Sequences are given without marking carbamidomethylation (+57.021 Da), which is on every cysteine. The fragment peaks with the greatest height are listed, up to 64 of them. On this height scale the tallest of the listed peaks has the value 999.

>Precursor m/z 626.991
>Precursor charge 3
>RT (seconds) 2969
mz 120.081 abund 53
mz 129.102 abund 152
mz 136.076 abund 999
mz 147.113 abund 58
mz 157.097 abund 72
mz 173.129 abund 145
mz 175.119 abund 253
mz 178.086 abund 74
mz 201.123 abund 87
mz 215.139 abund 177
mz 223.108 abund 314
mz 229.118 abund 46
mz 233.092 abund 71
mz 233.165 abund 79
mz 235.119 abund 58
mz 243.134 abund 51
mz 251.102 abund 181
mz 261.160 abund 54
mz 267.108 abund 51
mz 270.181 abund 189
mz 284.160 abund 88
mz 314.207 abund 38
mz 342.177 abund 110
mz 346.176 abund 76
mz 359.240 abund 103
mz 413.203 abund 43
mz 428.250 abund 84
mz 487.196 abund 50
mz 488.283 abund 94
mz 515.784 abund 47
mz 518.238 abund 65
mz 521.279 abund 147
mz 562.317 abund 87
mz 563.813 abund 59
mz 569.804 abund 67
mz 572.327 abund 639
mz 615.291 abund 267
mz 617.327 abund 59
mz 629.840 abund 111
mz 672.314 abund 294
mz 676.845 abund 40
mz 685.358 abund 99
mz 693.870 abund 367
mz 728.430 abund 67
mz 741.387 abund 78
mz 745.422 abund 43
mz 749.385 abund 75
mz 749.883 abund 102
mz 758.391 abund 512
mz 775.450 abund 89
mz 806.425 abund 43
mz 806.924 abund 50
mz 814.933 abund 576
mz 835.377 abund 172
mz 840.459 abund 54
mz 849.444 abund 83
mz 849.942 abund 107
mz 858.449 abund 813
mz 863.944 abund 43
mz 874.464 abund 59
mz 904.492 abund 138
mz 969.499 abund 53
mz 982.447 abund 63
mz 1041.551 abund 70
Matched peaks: 136.076 is imm. Y, 173.129 is internal SL-28, 175.119 is y1, 201.123 is internal SL, 215.139 is internal LE-28, 223.108 is a2, 229.118 is internal DI, 233.092 is b2-18, 243.134 is internal LE, 251.102 is b2, 346.176 is b3-18, 359.240 is y3, 488.283 is y4, 515.784 is y8(2+), 563.813 is y9-17(2+), 572.327 is y9(2+), 617.327 is y5, 629.840 is y10(2+), 685.358 is y11-17(2+), 693.870 is y11(2+), 745.422 is y6, 749.385 is y12-18(2+), 749.883 is y12-17(2+), 758.391 is y12(2+), 806.425 is y13-17(2+), 806.924 is y13-17(2+) M+1, 814.933 is y13(2+), 849.444 is y14-18(2+), 849.942 is y14-17(2+), 858.449 is y14(2+), 874.464 is y7
Assignment: YSLEQDIREKEEAIR
Assignment confidence: 0.99
Next best: none
PTMs: none
Elemental formula: C80H131N23O29
Calculated mass: 1877.9483 Da
Bond coverage: 13 of 14
Taxon: Homo sapiens

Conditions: Source species: Homo sapiens. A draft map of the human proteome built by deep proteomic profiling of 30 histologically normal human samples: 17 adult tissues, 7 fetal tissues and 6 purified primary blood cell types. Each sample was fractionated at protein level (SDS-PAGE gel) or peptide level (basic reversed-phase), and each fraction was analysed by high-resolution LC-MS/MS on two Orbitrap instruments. Conditions of this sample: clinical group: histologically normal; time: fetal; material: ovary; extract: basic reversed-phase peptide fractionation; method: basic reversed-phase fractionation, LTQ Orbitrap Elite; fraction: 16. Protein digestion was performed with trypsin. Fragmentation mode: HCD.